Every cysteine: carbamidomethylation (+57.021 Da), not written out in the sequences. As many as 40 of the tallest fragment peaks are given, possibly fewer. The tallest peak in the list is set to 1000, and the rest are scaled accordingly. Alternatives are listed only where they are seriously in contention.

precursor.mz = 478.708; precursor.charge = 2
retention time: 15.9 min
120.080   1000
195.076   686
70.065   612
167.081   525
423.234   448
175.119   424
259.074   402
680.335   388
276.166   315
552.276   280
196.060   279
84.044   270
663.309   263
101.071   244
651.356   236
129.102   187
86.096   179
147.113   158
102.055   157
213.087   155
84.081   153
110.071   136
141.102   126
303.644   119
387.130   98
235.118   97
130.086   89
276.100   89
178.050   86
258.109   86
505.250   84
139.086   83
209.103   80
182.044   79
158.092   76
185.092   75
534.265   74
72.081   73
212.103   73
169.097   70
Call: EM[+15.9949]QEFTR - secure, 99%
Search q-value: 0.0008 | Taxon: Homo sapiens
Peaks accounted for: 84.044 is imm. E-18; 101.071 is imm. Q; 102.055 is a1; 120.080 is imm. F; 158.092 is y1-17; 175.119 is y1; 213.087 is b2-64; 258.109 is internal QE; 259.074 is b2-18; 276.100 is internal M[+15.9949]Q; 276.166 is y2; 387.130 is b3-18; 423.234 is y3; 534.265 is y4-18; 552.276 is y4; 663.309 is y5-17; 680.335 is y5

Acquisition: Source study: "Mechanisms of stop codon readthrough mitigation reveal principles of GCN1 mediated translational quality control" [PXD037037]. The study's record names Caenorhabditis elegans and Homo sapiens. The protease used was trypsin. Acquisition details: instrument Q Exactive HF, fragmentation HCD.